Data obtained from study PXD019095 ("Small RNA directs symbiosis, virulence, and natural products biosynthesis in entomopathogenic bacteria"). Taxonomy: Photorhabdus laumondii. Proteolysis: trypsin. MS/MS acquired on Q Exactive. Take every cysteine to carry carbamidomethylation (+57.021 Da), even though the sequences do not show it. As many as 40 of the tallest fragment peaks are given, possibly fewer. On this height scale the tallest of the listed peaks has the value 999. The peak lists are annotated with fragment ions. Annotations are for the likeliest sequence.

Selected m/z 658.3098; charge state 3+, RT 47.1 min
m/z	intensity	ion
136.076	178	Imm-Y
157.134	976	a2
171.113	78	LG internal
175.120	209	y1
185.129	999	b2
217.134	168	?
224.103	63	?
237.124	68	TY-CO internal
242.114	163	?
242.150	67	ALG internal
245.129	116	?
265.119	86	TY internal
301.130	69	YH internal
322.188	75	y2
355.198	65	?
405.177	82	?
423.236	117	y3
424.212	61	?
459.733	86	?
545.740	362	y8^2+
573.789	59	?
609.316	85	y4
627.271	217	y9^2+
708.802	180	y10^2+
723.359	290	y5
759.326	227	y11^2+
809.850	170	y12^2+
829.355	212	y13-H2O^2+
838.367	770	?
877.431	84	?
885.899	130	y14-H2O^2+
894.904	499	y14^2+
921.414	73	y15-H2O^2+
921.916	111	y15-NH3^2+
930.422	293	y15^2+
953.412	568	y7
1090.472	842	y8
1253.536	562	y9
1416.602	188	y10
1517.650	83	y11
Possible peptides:
1. IALGTTYYHDDNWTFR (prob. 0.99)
PTMs: none
Calculated mass: 1971.9115 Da
Mass error: -2.0 ppm
Bond coverage: 13 of 15
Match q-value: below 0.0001
Protein: Long-chain fatty acid transport protein (fadL, A0A6L9JTP2)
Location: 344-359
Organism: Photorhabdus laumondii
Measured neutral mass: 1971.908 Da
Residues whose order the peaks leave open: L3-G4